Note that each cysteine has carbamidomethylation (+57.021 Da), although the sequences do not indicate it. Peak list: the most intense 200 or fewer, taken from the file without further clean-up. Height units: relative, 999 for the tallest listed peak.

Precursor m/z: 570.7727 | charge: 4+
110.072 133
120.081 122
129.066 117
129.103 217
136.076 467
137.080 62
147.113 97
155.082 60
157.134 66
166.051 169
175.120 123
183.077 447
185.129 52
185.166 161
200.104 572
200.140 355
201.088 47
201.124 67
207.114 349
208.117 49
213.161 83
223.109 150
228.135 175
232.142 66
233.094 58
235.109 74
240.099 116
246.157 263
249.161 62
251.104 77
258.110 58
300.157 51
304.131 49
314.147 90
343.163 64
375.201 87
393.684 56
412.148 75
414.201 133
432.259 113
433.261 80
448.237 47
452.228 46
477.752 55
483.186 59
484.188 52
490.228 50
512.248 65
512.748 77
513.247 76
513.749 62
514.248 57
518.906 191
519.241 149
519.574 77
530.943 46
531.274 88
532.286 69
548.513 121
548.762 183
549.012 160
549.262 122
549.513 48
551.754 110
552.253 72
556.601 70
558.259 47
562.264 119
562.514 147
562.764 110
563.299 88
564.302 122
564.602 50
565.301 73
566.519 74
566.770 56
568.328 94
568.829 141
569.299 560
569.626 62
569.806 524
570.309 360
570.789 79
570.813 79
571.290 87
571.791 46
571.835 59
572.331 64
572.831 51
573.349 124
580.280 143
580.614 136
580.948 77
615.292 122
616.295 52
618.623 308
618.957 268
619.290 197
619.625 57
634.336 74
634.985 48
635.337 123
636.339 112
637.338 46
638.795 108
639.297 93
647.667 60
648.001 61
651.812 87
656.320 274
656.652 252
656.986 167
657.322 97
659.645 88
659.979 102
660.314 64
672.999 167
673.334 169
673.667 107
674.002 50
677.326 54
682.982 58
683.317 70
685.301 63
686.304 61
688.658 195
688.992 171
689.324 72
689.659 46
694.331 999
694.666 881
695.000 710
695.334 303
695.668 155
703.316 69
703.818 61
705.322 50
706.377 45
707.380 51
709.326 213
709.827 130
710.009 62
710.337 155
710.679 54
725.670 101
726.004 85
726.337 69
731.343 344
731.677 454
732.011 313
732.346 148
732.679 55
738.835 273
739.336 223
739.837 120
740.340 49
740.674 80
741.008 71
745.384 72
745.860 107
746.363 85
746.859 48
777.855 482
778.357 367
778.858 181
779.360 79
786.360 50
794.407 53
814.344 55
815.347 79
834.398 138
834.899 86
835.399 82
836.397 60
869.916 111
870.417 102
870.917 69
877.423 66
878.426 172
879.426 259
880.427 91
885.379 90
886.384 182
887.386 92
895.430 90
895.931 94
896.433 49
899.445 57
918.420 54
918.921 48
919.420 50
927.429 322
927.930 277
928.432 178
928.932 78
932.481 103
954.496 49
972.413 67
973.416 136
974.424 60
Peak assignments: y1 +R 175.120, y2 +A 246.157, y3 +E 375.201, y4 +D 490.228, y9^2+ 551.754, y11^2+ +TV 651.812, y12^2+ +D 709.326, y13^2+ +H 777.855, y13^3+ 518.906, y14^2+ +I 834.398, y14^3+ 556.601, y15^2+ +A 869.916, y15^3+ 580.280, y16^2+ +D 927.429, y16^3+ 618.623, y17^3+ +L 656.320, y18^3+ +N 694.331, b2 +AQ 200.104, b3 +N 314.147, y12-64^2+ 677.326, y13-64^2+ 745.860, y16-64^2+ 895.430, y16-18^2+ 918.420, b2-17 183.077, precursor-17^4+ 566.519, LDA internal 300.157, NLD internal 343.163, NLDA internal 414.201, imm. H 110.072, y13^3+ 13C 519.241, y13^3+ 13C2 519.574, y9^2+ 13C 552.253, precursor-17^4+ 13C 566.770, y15^3+ 13C 580.614, y15^3+ 13C2 580.948, y16^3+ 13C 618.957, y16^3+ 13C2 619.290, y16^3+ 13C3 619.625, y17^3+ 13C 656.652, y17^3+ 13C2 656.986, y17^3+ 13C3 657.322, y18^3+ 13C 694.666, y18^3+ 13C2 695.000, y18^3+ 13C3 695.334, y12^2+ 13C 709.827, y13-64^2+ 13C 746.363, y13-64^2+ 13C2 746.859, y13^2+ 13C 778.357, y13^2+ 13C2 778.858, y13^2+ 13C3 779.360, y14^2+ 13C 834.899, y14^2+ 13C2 835.399, y15^2+ 13C 870.417, y15^2+ 13C2 870.917, y16-64^2+ 13C 895.931, y16-64^2+ 13C2 896.433, y16-18^2+ 13C 918.921, y16-18^2+ 13C2 919.420, y16^2+ 13C 927.930, y16^2+ 13C2 928.432, y16^2+ 13C3 928.932
Likeliest peptide: AQNLDAIHDTVHEM(+15.99)AKDEAR 99%
Molecular formula: C93H150N30O35S; Monoisotopic mass: 2279.0601 Da; Error: +0.7 ppm; Share of listed intensity explained: 42%; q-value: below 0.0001; Precursor neutral mass: 2279.062 Da; Order not fixed by the main ion series: A1-Q2, T10-V11, H12-K16

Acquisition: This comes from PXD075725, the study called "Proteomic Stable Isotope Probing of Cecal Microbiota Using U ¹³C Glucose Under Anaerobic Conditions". Sample details: organism: mouse cecal microbiota; treatment: 100% U-13C glucose labelling; medium: deoxygenated M9 medium with 0.3 g/L sodium thioglycolate; setting: anaerobic incubation. The sample was digested using trypsin. Spectra from Orbitrap Fusion Lumos, fragmentation method HCD.